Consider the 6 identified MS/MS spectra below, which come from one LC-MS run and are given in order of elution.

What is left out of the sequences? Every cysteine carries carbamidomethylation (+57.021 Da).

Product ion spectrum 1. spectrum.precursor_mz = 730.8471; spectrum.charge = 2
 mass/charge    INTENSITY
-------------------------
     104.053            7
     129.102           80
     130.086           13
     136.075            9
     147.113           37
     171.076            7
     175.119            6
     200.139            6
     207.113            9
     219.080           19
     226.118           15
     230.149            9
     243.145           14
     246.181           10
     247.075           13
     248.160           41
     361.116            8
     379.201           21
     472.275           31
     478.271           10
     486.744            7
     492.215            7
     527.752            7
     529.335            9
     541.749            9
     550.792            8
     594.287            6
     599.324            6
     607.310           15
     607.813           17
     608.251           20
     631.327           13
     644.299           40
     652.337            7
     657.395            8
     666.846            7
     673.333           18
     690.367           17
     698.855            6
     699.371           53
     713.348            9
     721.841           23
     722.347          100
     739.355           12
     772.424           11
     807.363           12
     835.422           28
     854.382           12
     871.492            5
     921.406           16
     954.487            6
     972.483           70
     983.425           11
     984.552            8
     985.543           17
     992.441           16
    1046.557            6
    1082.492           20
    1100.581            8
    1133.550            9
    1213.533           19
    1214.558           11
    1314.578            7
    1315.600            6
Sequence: DMNKHIDEVMTK - very high
Theoretical neutral mass: 1459.6799 Da | Protein match: Inosine-5'-monophosphate dehydrogenase (guaB, A0A139LT80) | Neutral mass: 1459.680 Da | Order taken from the database: none
Matched peaks: [(104.053, "immonium M"), (129.102, "y1-H2O"), (130.086, "y1-NH3"), (147.113, "y1"), (219.080, "a2"), (230.149, "y2-H2O"), (243.145, "int(NK)"), (247.075, "b2"), (248.160, "y2"), (361.116, "b3"), (379.201, "y3"), (478.271, "y4"), (486.744, "y8^2"), (492.215, "b8^2"), (541.749, "b9^2"), (550.792, "y9^2"), (607.310, "y5"), (607.813, "y10^2"), (673.333, "y11^2"), (721.841, "p-H2O^2"), (739.355, "b6"), (835.422, "y7"), (854.382, "b7"), (972.483, "y8"), (983.425, "b8"), (1082.492, "b9"), (1100.581, "y9"), (1213.533, "b10"), (1314.578, "b11")]
Likely interfering peptide: EAKDM(+15.99)VDGAPSVVK (2+, m/z 731.37): y2 246.181, y5 529.335, y7 657.395, y8 772.424, y9 871.492, y11 1133.550

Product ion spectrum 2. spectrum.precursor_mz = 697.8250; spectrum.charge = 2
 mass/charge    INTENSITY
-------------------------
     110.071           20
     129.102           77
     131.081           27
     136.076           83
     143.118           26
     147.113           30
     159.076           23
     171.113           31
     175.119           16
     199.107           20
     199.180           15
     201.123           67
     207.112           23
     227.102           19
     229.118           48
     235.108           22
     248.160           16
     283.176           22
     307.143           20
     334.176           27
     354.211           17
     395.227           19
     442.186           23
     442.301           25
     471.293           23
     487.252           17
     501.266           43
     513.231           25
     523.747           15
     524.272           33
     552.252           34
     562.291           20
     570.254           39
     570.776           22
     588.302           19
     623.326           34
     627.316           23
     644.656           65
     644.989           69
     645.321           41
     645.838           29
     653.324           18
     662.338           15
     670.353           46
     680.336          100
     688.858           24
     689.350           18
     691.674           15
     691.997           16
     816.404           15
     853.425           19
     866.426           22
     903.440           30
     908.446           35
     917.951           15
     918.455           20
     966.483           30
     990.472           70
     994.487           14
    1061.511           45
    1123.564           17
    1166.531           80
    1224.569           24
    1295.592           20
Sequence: VEGDQNEVEFTK - very high
Theoretical neutral mass: 1393.6361 Da | Neutral mass: 1393.635 Da | Order taken from the database: V1-E2, G3-D4, N6-V8
Matched peaks: [(129.102, "y1-H2O"), (147.113, "y1"), (201.123, "a2"), (229.118, "b2"), (248.160, "y2"), (395.227, "y3"), (524.272, "y4"), (866.426, "y7"), (994.487, "y8"), (1166.531, "y10")]

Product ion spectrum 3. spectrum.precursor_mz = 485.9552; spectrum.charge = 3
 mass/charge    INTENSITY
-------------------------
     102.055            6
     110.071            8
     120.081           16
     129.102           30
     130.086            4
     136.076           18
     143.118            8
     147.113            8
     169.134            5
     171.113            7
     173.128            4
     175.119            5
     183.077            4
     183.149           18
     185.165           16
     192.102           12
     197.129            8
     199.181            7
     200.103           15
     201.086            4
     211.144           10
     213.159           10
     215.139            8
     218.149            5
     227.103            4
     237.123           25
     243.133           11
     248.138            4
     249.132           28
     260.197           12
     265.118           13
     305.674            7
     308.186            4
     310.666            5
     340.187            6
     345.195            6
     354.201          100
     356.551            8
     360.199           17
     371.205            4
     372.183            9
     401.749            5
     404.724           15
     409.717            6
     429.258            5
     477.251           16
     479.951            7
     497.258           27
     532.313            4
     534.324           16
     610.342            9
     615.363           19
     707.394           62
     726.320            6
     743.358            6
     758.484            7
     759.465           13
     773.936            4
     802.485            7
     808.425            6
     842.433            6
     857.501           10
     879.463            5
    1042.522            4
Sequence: QFLPIGGKPVLMR - high
Theoretical neutral mass: 1454.8432 Da | Neutral mass: 1454.844 Da | Order taken from the database: Q1-L3, P4-I5, G6-K8, P9-M12
Matched peaks: [(120.081, "immonium F"), (175.119, "y1"), (248.138, "a2"), (308.186, "y5^2"), (356.551, "y10^3"), (371.205, "b3-H2O"), (429.258, "y8^2"), (479.951, "p-H2O^3"), (534.324, "y10^2"), (615.363, "y5"), (857.501, "y8")]

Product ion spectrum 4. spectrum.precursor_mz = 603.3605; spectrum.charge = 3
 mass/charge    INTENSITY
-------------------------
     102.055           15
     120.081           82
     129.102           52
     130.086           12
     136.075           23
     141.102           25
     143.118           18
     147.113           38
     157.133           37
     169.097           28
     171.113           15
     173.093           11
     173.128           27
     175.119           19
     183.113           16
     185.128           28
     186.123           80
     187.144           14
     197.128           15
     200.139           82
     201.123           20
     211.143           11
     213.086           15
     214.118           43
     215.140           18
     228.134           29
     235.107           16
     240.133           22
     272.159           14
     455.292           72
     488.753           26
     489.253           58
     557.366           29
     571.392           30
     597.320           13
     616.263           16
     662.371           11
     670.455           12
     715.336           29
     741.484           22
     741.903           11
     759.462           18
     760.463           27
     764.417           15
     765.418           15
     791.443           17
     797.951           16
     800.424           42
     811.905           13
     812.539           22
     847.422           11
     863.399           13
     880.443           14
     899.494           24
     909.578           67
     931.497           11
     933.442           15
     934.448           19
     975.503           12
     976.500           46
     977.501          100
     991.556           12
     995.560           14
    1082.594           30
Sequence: GGNKSVLSGVPAALPSLIK - high
Theoretical neutral mass: 1807.0567 Da | Neutral mass: 1807.060 Da | Order taken from the database: G1-G9, P11-A12, P15-S16
Matched peaks: [(129.102, "y1-H2O"), (130.086, "y1-NH3"), (147.113, "y1"), (187.144, "y3^2"), (240.133, "int(PAA)"), (455.292, "y9^2"), (557.366, "y5"), (670.455, "y6"), (741.484, "y7"), (800.424, "b9"), (899.494, "b10"), (909.578, "y9")]

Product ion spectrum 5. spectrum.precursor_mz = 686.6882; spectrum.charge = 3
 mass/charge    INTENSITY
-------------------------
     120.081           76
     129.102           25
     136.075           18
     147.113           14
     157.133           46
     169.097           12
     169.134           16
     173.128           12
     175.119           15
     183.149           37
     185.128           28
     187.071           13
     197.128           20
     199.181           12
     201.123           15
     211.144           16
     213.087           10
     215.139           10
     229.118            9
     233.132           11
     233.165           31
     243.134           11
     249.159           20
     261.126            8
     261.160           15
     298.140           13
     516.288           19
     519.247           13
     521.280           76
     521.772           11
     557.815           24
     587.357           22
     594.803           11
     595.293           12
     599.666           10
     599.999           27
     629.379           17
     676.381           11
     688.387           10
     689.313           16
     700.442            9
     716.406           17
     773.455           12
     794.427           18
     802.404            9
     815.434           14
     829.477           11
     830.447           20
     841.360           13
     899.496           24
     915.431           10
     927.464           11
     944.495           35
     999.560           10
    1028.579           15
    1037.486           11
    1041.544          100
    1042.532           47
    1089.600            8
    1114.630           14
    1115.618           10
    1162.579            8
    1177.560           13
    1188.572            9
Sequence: AIIDSSLGIM(+15.99)PENNGEIIR - high
Theoretical neutral mass: 2057.0463 Da | Protein match: Ribosome-recycling factor (frr, A0A6N2VAX6) | Neutral mass: 2057.043 Da | Order taken from the database: A1-I2, I3-I9, G15-I18
Matched peaks: [(157.133, "a2"), (175.119, "y1"), (185.128, "b2"), (521.280, "y9^2"), (587.357, "y5"), (594.803, "y10^2"), (815.434, "y7"), (927.464, "y8-NH3"), (944.495, "y8"), (1041.544, "y9"), (1188.572, "y10")]

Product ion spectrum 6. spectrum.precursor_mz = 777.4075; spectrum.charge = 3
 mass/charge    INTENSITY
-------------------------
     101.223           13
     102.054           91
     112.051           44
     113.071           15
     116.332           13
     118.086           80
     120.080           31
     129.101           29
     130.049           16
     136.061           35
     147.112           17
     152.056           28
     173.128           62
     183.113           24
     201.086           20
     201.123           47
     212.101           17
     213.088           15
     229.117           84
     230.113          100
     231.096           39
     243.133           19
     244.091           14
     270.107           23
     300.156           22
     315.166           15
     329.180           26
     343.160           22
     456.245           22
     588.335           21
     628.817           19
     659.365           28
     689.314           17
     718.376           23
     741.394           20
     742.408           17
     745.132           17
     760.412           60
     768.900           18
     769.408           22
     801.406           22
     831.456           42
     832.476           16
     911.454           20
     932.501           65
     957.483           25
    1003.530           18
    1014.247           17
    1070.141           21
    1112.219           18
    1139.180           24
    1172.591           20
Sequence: IGEGVIATSELADAATATAAIAADK - high
Theoretical neutral mass: 2329.2013 Da | Neutral mass: 2329.201 Da | Order taken from the database: I1-E3, G4-V5, I6-E10, L11-A14, A20-D24
Matched peaks: [(102.054, "immonium E"), (129.101, "y1-H2O"), (147.112, "y1"), (244.091, "int(GEG)"), (300.156, "b3"), (315.166, "y3-H2O"), (343.160, "int(GEGV)"), (456.245, "b5"), (588.335, "y6"), (659.365, "y7"), (742.408, "y8-H2O"), (760.412, "y8"), (831.456, "y9"), (932.501, "y10"), (957.483, "b10"), (1003.530, "y11"), (1172.591, "y13-NH3")]

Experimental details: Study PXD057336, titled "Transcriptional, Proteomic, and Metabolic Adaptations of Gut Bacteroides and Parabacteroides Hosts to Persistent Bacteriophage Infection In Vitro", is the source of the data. Pellets and lyophilized supernatants were lysed in SDS/TEAB, reduced with DTT, alkylated with IAA and trypsin-digested on S-Trap columns. 1D nanoLC-MS/MS ran on a 75 cm C18 column with a 140 min gradient on an Orbitrap Exploris 480, top-15 DDA. Proteins were cut into peptides with trypsin. Spectra from Orbitrap Exploris 480, fragmentation method HCD.